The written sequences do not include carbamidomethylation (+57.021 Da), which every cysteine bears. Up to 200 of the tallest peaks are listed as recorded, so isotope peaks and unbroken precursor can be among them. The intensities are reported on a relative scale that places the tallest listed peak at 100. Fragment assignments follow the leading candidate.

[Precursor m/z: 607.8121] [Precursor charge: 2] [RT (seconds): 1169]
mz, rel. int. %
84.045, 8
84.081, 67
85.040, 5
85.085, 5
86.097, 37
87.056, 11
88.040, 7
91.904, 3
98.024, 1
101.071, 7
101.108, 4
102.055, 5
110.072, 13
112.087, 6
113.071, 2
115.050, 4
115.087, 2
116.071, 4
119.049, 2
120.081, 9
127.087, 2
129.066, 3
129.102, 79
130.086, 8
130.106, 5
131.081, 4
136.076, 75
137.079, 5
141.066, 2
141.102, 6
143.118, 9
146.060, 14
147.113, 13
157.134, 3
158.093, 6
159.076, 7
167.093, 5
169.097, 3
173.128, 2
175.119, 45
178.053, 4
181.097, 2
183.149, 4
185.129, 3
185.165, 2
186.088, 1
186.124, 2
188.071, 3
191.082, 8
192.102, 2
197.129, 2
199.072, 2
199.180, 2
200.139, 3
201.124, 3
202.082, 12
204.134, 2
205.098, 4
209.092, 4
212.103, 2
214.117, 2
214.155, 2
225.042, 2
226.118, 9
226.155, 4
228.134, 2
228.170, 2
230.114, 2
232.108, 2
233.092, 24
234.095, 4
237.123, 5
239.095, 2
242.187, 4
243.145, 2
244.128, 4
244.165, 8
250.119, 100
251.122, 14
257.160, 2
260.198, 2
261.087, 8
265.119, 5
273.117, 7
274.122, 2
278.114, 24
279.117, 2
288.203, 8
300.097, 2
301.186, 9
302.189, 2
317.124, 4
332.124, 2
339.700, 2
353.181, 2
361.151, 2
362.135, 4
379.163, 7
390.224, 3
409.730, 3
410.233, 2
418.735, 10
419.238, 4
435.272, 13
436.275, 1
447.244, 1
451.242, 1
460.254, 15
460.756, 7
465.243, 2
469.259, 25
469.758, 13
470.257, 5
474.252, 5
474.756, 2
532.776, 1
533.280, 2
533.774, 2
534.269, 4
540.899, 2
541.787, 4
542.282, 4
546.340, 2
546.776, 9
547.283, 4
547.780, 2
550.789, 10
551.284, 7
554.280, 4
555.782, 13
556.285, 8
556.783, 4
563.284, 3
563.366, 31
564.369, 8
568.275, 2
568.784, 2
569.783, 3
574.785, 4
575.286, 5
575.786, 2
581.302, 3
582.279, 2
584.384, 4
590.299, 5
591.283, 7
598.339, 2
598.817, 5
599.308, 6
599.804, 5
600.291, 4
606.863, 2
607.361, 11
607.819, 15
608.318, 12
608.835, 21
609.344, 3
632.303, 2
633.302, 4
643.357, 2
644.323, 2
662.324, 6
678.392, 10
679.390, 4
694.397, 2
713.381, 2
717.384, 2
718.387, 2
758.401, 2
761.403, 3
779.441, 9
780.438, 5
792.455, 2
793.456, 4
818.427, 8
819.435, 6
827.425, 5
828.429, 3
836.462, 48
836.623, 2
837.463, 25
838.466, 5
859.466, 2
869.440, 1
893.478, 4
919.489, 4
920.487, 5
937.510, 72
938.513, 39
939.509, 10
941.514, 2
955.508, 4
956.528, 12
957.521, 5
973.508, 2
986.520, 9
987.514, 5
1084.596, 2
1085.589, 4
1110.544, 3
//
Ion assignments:
imm(K-NH3): 84.081
imm(K-NH3) iso1: 85.085
imm(L/I): 86.097
a1: 87.056
imm(D): 88.040
imm(K): 101.108
imm(R-NH3): 112.087
imm(F): 120.081
int TG-CO: 131.081
imm(Y): 136.076
imm(Y) iso1: 137.079
int TG-H2O: 141.066
y1-NH3: 158.093
int TG: 159.076
y1: 175.119
int YT-CO: 237.123
int DK: 244.128
a2: 250.119
a2 iso1: 251.122
b2-NH3: 261.087
int YT: 265.119
b2: 278.114
b2 iso1: 279.117
y2: 288.203
y5++: 339.700
b3-H2O: 361.151
b3-NH3: 362.135
b3: 379.163
y6++: 390.224
y7-H2O++: 409.730
y7-H2O++ iso1: 410.233
y7++: 418.735
y7++ iso1: 419.238
y3: 435.272
y3 iso1: 436.275
y8-H2O++: 460.254
y8-H2O++ iso1: 460.756
y8++: 469.259
y8++ iso1: 469.758
y8++ iso2: 470.257
y9-H2O++: 541.787
y4-NH3: 546.340
y9++: 550.789
y4: 563.366
y4 iso1: 564.369
y5: 678.392
y5 iso1: 679.390
y6: 779.441
y6 iso1: 780.438
y7: 836.462
y7 iso1: 837.463
y7 iso2: 838.466
y8-NH3: 920.487
y8: 937.510
y8 iso1: 938.513
y8 iso2: 939.509
Assignment: NYTGTDKFLR (confidence 0.99)
Modifications: none
Molecular formula: C54H83N15O17
Monoisotopic mass: 1213.6091 Da
Precursor error: +0.4 ppm
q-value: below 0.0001
From protein: Serine/threonine-protein phosphatase 4 regulatory subunit 2 (PPP4R2, Q9NY27)
Organism: Homo sapiens
Observed mass: 1213.610 Da

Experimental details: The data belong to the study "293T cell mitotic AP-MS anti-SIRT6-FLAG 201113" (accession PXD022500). In terms of species, the sample is from Homo sapiens. Experimental condition: strain: HEK293T; material: cells; treatment: paclitaxel (mitotic arrest); time: mitosis; medium: DMEM with 10% fetal bovine serum; extract: anti-FLAG immunoprecipitation, in-gel digest. Proteins were proteolysed with trypsin. MS2 spectra: HCD, acquired on Q Exactive HF.